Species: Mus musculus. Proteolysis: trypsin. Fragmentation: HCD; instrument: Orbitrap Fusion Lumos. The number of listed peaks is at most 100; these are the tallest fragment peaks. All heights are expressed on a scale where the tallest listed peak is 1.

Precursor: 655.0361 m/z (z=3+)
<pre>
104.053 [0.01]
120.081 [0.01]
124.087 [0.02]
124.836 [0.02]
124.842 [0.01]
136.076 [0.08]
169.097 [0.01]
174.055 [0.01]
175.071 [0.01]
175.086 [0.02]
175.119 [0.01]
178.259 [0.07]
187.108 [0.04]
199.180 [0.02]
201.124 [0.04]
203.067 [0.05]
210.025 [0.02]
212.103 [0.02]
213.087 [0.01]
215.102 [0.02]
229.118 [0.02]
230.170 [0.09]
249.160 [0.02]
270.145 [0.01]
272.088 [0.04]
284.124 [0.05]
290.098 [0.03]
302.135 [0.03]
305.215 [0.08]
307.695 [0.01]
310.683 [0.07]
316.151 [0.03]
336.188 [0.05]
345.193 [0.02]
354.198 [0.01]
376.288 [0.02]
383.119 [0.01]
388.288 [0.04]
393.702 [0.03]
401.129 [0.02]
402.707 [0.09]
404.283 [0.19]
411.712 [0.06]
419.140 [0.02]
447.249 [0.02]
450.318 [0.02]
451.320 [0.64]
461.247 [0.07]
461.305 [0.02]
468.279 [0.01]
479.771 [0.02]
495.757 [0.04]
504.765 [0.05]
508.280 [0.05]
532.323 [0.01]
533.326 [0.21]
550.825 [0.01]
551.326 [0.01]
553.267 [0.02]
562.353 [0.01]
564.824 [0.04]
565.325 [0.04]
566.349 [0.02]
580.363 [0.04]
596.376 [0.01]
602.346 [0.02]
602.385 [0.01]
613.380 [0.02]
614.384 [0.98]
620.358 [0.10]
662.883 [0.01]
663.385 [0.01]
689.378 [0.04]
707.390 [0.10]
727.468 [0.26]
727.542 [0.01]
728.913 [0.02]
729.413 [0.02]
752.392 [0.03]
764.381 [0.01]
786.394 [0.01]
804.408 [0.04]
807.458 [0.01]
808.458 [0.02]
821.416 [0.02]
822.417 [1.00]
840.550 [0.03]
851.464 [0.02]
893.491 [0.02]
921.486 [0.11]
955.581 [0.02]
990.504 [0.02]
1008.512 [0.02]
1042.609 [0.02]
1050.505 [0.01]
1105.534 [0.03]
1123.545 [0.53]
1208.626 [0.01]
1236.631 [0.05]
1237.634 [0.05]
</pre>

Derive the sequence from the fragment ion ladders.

In neutral form, the 3+ precursor at m/z 655.0361 has a mass of 1962.086 Da.

From a start of water plus a proton (19.018), the y ions read from the C-terminal end:
y1 451.320: +432.302 = K(+304.21)
y2 614.384: +163.064 = Y
y3 727.468: +113.084 = L/I
y4 840.550: +113.082 = L/I
y5 955.581: +115.031 = D
y6 1042.609: +87.028 = S
Taking the last y ion from MH+ leaves 920.48 = unidentified residues

Take a proton (1.007) as the start and read the b series from the N-terminus:
b1 404.283: +403.276 = V with the terminal +304.21
b2 533.326: +129.043 = E
b3 620.358: +87.032 = S
b4 707.390: +87.032 = S
b5 822.417: +115.027 = D
b6 921.486: +99.069 = V
b7 1008.512: +87.026 = S
b8 1123.545: +115.033 = D
b9 1236.631: +113.086 = L/I
What remains between the final b ion and the whole peptide (MH+, less water)? 708.45 = unidentified residues

For the matched peptide, [+304.2071]-VESSDVSDLLYK[+304.2071], the calculated mass is 1962.081 Da. These steps cannot tell L from I.

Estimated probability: 99%
Ion assignments: [(136.076, "immonium Y"), (169.097, "VS-H2O internal"), (175.071, "SS internal"), (187.108, "VS internal"), (201.124, "DL-CO internal"), (203.067, "SD internal"), (215.102, "DV internal"), (229.118, "DL internal"), (272.088, "SSD-H2O internal"), (284.124, "SDV-H2O internal"), (290.098, "SSD internal"), (302.135, "SDV internal"), (305.215, "intact tag"), (307.695, "y2++"), (316.151, "SDL internal"), (376.288, "a1"), (404.283, "b1"), (419.140, "ESSD internal"), (451.320, "y1"), (533.326, "b2"), (596.376, "y2-H2O"), (602.346, "b3-H2O"), (614.384, "y2"), (620.358, "b3"), (689.378, "b4-H2O"), (707.390, "b4"), (727.468, "y3"), (804.408, "b5-H2O"), (822.417, "b5"), (840.550, "y4"), (893.491, "a6"), (921.486, "b6"), (955.581, "y5"), (990.504, "b7-H2O"), (1008.512, "b7"), (1042.609, "y6"), (1105.534, "b8-H2O"), (1123.545, "b8"), (1208.626, "a9"), (1236.631, "b9"), (1237.634, "b9 isotope")]